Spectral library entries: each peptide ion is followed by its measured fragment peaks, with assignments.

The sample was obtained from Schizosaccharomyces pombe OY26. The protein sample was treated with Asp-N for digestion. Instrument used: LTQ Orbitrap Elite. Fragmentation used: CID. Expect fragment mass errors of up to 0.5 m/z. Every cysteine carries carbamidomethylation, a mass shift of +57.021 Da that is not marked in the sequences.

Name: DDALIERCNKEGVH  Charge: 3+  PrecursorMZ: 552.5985
621.76;1.00 [y10++],
605.06;0.63,
476.19;0.35 [y12+++],
677.83;0.27 [y11++],
678.60;0.23,
301.98;0.20 [b3],
565.01;0.19 [y9++],
713.39;0.18 [y12++],
714.10;0.18,
514.38;0.16 [y13+++],
616.88;0.15,
520.71;0.13,
500.32;0.13 [y8++],
651.76;0.12,
341.00;0.10,
613.66;0.10,
612.53;0.09 [y10-H2O++ or y10-NH3++],
629.98;0.09,
230.93;0.09 [b2],
415.19;0.08 [b4],
517.03;0.07,
602.45;0.07,
688.08;0.07,
583.86;0.06,
438.93;0.06,
526.09;0.06,
584.59;0.05,
324.92;0.05,
609.65;0.05,
571.96;0.05,
184.94;0.05,
556.05;0.05,
604.44;0.05,
705.93;0.05,
522.05;0.04,
509.24;0.04,
669.49;0.04,
615.11;0.04,
1086.50;0.04,
973.44;0.04 [b8],
626.33;0.04,
423.18;0.04 [y4-H2O],
414.37;0.04,
654.13;0.04,
202.91;0.04 [a2],
508.09;0.04,
705.25;0.03,
481.11;0.03,
341.93;0.03,
342.95;0.03,
369.16;0.03,
640.66;0.03,
462.87;0.03,
648.46;0.03,
1088.40;0.03,
441.21;0.03 [y4],
679.58;0.03,
452.95;0.03,
706.74;0.03,
496.61;0.03,
590.57;0.03,
452.16;0.03,
644.17;0.03,
592.95;0.03
ID confidence: confident

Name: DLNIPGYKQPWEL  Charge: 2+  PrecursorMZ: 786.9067
1117.65;1.00 [y9],
1118.62;0.48 [y9 M+1],
721.60;0.26 [b12++],
343.19;0.24 [b3],
456.27;0.21 [b4],
1029.66;0.20 [b9],
986.51;0.14,
544.37;0.11 [y4],
428.30;0.10 [a4],
712.90;0.07,
1312.81;0.07 [b11],
559.35;0.06 [y9++],
800.48;0.06 [y6],
1030.69;0.05 [b9 M+1],
857.49;0.05,
1313.76;0.04 [b11 M+1],
987.48;0.04,
574.39;0.04,
756.45;0.04 [b7-NH3],
1020.55;0.04 [y8],
429.51;0.04,
707.58;0.03,
411.34;0.03,
344.17;0.03,
801.55;0.03 [y6 M+1],
413.26;0.03,
457.27;0.03 [b4 M+1],
665.49;0.03,
657.18;0.03,
616.00;0.03 [y10++],
648.50;0.03,
672.52;0.03 [y5],
1099.67;0.03 [y9-H2O],
739.70;0.02,
446.39;0.02,
545.32;0.02 [y4 M+1],
284.13;0.02,
868.47;0.02,
325.20;0.02 [b3-H2O],
1119.68;0.02,
963.64;0.02,
871.52;0.02,
643.55;0.02,
901.59;0.02,
560.00;0.02,
229.25;0.02,
997.65;0.02,
980.53;0.01,
1100.79;0.01 [y9-H2O M+1],
854.30;0.01,
1012.69;0.01,
703.85;0.01,
256.31;0.01,
832.79;0.01,
921.72;0.01,
656.38;0.01,
720.50;0.01,
654.46;0.01,
738.58;0.01,
755.51;0.01,
988.64;0.01,
893.79;0.01,
747.03;0.01,
243.28;0.01
ID confidence: confident